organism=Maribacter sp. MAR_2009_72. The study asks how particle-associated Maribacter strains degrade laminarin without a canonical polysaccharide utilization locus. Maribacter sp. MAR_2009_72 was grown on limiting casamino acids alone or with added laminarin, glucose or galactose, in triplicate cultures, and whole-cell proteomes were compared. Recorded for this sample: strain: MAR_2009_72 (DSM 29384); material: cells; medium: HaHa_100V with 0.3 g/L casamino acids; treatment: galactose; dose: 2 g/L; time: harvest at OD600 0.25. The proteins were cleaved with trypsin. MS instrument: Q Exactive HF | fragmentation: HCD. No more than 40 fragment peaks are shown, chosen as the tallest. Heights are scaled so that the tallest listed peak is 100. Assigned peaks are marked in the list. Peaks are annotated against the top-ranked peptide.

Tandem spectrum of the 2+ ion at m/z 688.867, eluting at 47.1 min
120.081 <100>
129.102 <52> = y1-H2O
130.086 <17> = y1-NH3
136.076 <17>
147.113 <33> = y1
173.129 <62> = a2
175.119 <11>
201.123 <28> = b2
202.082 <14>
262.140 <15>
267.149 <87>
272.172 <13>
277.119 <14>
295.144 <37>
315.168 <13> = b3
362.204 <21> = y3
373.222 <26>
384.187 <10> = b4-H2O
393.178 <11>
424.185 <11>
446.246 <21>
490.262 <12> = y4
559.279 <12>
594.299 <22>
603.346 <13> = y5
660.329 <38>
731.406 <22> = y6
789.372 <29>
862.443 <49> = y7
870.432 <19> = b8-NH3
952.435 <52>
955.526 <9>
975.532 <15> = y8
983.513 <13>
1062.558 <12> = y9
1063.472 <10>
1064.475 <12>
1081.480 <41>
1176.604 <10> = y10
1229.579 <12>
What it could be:
#1 SLNSLMQLQSQK (very strong, 99%)
Mods: none | Molecular formula: C57H101N17O20S | Monoisotopic mass: 1375.7129 Da | Explained intensity: 38% | Observed mass: 1375.719 Da